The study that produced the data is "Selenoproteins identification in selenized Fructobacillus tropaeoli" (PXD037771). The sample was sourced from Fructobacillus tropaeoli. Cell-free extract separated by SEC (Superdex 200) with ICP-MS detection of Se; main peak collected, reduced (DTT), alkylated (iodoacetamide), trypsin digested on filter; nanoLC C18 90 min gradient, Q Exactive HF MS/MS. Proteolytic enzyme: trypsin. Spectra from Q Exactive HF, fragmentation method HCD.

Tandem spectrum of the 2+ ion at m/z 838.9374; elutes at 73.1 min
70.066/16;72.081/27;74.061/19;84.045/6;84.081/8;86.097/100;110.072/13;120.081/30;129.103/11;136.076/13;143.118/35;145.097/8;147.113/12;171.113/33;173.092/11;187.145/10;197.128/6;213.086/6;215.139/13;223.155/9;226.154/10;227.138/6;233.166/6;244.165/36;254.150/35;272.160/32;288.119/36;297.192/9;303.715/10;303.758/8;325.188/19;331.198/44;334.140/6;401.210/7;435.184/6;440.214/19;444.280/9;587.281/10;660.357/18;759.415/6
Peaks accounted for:
* 147.113 = y1 +K
* 244.165 = y2 +P
* 331.198 = y3 +S
* 444.280 = y4 +I
* 660.357 = y6 +SE
* 171.113 = b2 +GL
* 272.160 = b3 +T
* 129.103 = y1-H2O
* 226.154 = y2-H2O
* 227.138 = y2-NH3
* 254.150 = b3-H2O
* 325.188 = b4-H2O
* 440.214 = b5-H2O
* 587.281 = b6-H2O
* 143.118 = a2
* 145.097 = internal-TA-CO
* 173.092 = internal-TA
* 187.145 = internal-LT-CO
* 197.128 = internal-LT-H2O
* 215.139 = internal-LT
* 288.119 = internal-TAD
* 334.140 = internal-ADF
* 435.184 = internal-TADF
* 70.066 = immonium P
* 72.081 = immonium V
* 74.061 = immonium T
* 84.045 = immonium E-H2O
* 84.081 = immonium K-NH3
* 86.097 = immonium L/I
* 120.081 = immonium F
Match: GLTADFIEAVSEISPK (confidence 99%)
Modifications: none | Elemental formula: C75H121N17O26 | Theoretical neutral mass: 1675.8669 Da | Precursor error: -3.9 ppm | Matched intensity: 88% | Observed mass: 1675.860 Da